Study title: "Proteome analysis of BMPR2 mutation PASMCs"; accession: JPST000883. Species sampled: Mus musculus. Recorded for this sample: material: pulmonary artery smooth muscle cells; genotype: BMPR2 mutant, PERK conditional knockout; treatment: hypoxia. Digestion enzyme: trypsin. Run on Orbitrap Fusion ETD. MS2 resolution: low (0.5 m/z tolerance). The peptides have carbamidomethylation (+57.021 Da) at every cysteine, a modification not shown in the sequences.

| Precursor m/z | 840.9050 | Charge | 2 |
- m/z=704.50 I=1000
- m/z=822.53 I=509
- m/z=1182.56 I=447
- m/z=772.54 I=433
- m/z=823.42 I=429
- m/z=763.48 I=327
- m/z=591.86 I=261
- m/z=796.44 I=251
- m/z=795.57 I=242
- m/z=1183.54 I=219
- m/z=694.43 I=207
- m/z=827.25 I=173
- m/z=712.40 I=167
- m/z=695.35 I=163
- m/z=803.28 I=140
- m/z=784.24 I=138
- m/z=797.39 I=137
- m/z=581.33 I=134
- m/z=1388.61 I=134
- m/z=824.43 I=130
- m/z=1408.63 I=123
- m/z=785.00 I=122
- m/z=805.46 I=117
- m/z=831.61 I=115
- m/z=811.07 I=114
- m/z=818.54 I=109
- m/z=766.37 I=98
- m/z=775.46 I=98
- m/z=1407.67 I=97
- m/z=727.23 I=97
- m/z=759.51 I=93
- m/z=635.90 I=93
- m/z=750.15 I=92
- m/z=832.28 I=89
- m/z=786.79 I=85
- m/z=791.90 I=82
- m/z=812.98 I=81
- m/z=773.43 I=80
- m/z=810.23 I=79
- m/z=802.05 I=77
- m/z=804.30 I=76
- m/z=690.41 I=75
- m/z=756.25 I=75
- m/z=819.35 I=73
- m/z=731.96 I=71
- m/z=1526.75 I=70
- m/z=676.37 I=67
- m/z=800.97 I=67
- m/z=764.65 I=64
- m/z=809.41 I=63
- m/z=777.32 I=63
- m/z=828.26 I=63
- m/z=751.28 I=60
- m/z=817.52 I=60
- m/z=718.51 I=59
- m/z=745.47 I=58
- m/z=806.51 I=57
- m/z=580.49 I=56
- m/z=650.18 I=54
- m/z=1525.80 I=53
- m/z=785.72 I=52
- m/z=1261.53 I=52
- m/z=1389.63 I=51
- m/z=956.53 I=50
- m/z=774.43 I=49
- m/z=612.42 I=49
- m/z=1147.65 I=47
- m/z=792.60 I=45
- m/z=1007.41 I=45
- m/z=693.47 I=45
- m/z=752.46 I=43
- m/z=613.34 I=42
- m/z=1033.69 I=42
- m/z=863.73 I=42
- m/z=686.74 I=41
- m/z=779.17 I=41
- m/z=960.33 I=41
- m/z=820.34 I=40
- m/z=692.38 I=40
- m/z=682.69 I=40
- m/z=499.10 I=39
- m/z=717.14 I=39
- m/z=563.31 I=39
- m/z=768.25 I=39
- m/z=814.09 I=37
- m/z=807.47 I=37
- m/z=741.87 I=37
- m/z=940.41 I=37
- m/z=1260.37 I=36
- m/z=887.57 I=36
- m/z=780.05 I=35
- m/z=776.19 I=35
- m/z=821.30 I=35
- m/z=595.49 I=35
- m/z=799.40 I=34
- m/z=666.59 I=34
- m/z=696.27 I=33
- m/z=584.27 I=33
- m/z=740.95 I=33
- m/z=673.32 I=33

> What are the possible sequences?
ICPQPEEHRIQHH
How sure: 0.99
Alternatives: nothing close

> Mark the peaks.
690.41	y(5)
827.25	y(6)
956.53	y(7)
1182.56	y(9)
591.86	y(9)++
1407.67	y(11)
704.50	y(11)++
784.24	y(12)++
499.10	b(4)
1147.65	b(9)
1388.61	b(11)
1525.80	b(12)
763.48	b(12)++
673.32	y(5)-NH3
775.46	y(12)-H2O++
828.26	y(6) iso1
1183.54	y(9) iso1

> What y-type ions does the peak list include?
y5, y6, y7, y9, y11 and y12.

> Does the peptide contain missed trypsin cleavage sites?
Uncut after R9; total 1.